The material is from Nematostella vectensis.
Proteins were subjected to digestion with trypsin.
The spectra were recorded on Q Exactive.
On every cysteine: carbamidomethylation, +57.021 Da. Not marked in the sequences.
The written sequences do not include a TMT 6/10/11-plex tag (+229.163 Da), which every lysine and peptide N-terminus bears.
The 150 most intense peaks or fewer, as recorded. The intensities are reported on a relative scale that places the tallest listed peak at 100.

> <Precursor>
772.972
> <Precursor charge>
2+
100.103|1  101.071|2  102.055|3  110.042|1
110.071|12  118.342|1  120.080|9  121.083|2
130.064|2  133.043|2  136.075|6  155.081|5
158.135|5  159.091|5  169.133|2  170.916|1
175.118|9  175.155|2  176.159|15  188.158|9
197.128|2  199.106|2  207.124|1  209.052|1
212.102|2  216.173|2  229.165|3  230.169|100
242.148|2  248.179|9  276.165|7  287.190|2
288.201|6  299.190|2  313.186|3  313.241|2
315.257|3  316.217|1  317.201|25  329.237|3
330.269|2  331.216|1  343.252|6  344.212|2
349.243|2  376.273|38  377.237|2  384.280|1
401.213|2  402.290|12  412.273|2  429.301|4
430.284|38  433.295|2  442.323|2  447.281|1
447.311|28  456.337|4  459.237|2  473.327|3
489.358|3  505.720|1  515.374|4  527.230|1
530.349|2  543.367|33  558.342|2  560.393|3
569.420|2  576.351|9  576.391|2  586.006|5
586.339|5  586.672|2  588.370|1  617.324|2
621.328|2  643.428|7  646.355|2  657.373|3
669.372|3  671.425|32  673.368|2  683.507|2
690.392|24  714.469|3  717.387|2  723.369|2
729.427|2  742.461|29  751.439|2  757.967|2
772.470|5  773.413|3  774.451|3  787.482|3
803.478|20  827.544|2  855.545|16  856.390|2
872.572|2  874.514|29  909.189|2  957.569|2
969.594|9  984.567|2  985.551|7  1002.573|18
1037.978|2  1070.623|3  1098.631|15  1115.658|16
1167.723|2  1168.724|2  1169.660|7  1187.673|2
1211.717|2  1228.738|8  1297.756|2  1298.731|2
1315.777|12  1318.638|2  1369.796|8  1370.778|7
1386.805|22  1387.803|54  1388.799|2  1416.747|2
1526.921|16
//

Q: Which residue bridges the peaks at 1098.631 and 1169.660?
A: Measured gap 71.029 versus residue mass 71.037: a match to alanine (A).

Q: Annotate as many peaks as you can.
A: y1 = 376.273, y2 = 447.311, y3 = 576.351, y4 = 690.392, y5 = 803.478, y6 = 874.514, y7 = 1002.573, y8 = 1115.658, y9 = 1228.738, b1 = 317.201, b2 = 430.284, b3 = 543.367, b4 = 671.425, b5 = 742.461, b6 = 855.545, b7 = 969.594, b8 = 1098.631, b9 = 1169.660, y2-H2O = 429.301, y3-H2O = 558.342, y4-NH3 = 673.368, y7-H2O = 984.567, y7-NH3 = 985.551, y9-NH3 = 1211.717, b2-H2O = 412.273, a2 = 402.290, a3 = 515.374, a4 = 643.428, a5 = 714.469, internal LQ = 242.148, internal LQA = 313.186, imm(Q) = 101.071, imm(E) = 102.055, cleaved tag = 230.169

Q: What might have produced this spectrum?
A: {"SLLQALNEAK": "very strong"}

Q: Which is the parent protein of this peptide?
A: Dynein heavy chain, cytoplasmic (NEMVEDRAFT_v1g241316, A7RXA1), residues 3748 to 3757; number of other genes with the same peptide: 1.

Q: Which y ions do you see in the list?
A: y1, y2, y3, y4, y5, y6, y7, y8 and y9.